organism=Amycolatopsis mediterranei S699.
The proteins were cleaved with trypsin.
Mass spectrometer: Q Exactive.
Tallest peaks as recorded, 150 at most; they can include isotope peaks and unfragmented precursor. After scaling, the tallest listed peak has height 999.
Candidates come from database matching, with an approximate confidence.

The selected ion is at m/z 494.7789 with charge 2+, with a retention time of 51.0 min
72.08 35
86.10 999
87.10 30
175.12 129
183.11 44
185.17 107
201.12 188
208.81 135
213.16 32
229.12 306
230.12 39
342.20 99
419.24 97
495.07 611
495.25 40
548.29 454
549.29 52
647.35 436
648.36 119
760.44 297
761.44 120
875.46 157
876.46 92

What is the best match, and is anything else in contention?
#1 LDLVEMLR - 0.99

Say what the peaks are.
immonium L/I (86.10), y4 (548.29), y5 (647.35), b2 (229.12), y6 (760.44), a2 (201.12), y7 (875.46), y1 (175.12), y6 M+1 (761.44), y5 M+1 (648.36), LV-CO internal (185.17), b3 (342.20), y3 (419.24), y7 M+1 (876.46), y4 M+1 (549.29), b2 M+1 (230.12), immonium V (72.08), LV internal (213.16), immonium L/I M+1 (87.10)

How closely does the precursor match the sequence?
Since the calculated m/z is 494.7784, the error works out to +1.0 ppm.